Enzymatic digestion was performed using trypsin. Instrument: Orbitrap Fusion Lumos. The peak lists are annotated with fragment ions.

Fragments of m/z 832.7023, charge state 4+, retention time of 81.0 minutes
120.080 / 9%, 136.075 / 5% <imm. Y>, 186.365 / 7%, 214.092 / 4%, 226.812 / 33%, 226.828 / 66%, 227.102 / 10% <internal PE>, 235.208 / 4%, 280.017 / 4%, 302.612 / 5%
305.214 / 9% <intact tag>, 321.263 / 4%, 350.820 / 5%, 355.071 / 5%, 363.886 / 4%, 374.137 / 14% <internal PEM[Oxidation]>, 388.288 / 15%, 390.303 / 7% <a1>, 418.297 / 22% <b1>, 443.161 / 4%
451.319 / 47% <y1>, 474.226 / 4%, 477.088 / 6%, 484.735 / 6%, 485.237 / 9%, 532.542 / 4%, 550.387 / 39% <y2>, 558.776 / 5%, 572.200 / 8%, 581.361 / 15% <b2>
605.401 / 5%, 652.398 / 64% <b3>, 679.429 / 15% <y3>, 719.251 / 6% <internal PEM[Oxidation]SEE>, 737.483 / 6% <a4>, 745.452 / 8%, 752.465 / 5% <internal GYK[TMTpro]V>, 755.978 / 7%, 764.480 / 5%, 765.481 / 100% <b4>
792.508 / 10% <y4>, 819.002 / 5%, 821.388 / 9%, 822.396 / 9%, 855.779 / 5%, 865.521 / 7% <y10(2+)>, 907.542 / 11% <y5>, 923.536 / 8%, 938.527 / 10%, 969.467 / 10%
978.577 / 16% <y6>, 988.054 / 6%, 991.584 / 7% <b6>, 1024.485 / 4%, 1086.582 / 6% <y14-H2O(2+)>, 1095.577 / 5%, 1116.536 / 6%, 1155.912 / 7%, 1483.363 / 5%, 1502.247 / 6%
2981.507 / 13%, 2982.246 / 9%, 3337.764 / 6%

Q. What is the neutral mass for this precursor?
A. Using (m/z − 1.00728) × 4, the mass is 3326.780 Da.

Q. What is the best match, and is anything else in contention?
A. [TMTpro]-IYALPEM[Oxidation]SEEDGYK[TMTpro]VADLEVK[TMTpro] [99%]

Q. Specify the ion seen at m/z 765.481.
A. It is b4 at m/z 765.481: the first 4 residues (IYAL), charge 1+.

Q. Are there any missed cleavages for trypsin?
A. 1, C-terminal to K14.

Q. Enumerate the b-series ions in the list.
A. b1, b2, b3, b4 and b6.

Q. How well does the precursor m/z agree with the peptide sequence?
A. Calculation gives m/z 832.7017, hence an error of +0.7 ppm.